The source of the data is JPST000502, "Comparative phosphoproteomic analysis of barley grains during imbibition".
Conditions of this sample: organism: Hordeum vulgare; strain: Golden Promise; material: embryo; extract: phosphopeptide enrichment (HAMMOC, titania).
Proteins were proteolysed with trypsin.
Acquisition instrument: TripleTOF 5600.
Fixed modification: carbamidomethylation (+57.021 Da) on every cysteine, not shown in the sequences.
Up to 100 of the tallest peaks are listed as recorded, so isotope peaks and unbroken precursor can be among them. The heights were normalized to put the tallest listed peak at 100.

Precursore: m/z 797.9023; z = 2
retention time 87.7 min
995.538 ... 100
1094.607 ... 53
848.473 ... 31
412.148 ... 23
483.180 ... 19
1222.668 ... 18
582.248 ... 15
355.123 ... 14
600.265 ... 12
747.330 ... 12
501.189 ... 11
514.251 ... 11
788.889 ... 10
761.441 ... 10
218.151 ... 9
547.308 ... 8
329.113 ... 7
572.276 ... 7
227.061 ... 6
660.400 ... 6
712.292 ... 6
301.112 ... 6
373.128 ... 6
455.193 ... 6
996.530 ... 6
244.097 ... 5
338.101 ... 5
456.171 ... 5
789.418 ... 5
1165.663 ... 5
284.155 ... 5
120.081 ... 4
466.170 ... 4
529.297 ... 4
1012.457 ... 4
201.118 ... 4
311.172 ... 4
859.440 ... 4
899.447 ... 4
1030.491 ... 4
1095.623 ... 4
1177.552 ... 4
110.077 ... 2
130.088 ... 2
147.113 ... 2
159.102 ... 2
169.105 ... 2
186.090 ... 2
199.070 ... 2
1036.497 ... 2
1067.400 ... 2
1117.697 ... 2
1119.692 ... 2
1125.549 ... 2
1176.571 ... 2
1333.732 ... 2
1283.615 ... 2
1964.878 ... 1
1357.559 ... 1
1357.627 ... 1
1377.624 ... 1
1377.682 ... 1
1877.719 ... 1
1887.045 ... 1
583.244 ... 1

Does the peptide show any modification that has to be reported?
No.

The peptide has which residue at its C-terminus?
Lysine [K].

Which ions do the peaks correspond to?
147.113: y1 +K, 218.151: y2 +A, 547.308: y5 +ETV, 660.400: y6 +I, 761.441: y7 +T, 848.473: y8 +S, 995.538: y9 +F, 1094.607: y10 +V, 1165.663: y11 +A, 1222.668: y12 +G, 373.128: b3 +EDQ, 501.189: b5 +GA, 600.265: b6 +V, 747.330: b7 +F, 1177.552: b11, 130.088: y1-17, 529.297: y5-18, 355.123: b3-18, 412.148: b4-18, 483.180: b5-18, 582.248: b6-18, 583.244: b6-17, 1030.491: b10-18, 788.889: prec-18(2+), 301.112: internal-DQG, 120.081: imm F

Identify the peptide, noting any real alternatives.
EDQGAVFSTIETVAK, probability 99%

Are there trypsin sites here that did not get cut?
Missed sites: 0.

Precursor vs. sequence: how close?
The calculated m/z equals 797.9016; accordingly, the error equals +0.9 ppm.